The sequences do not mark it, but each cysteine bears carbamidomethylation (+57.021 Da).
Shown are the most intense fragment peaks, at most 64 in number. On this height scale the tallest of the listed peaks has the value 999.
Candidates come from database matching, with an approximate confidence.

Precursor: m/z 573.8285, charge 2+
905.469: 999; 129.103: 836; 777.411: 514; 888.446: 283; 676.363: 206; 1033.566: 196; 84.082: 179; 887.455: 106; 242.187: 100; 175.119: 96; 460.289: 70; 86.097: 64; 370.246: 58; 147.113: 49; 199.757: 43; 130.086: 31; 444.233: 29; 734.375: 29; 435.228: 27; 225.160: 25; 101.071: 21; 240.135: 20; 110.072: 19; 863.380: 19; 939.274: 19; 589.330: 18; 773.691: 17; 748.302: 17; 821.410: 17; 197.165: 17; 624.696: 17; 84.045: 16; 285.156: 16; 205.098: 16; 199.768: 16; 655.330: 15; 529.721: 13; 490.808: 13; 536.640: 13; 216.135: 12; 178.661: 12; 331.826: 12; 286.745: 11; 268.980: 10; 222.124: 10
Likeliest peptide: LKQTSEATIR, probability 99%
Molecular formula: C48H87N15O17
Theoretical neutral mass: 1145.6404 Da
Precursor mass error: +1.8 ppm
Bond coverage: 7 of 9
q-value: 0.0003
Observed mass: 1145.642 Da
Stretches of unproven order: A7-I9
Peak labels: {"y1": 175.119, "y4": 460.289, "y5": 589.330, "y6": 676.363, "y7": 777.411, "y8": 905.469, "y9": 1033.566, "b2": 242.187, "b3": 370.246, "y8-18": 887.455, "y8-17": 888.446, "y8-18^2+": 444.233, "b2-17": 225.160, "E-18 immonium": 84.045, "K-17 immonium": 84.082, "L/I immonium": 86.097, "Q immonium": 101.071}

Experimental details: Sample conditions: organism: Treponema phagedenis; material: cell pellet. The proteins underwent trypsin digestion. MS/MS acquired on Q Exactive.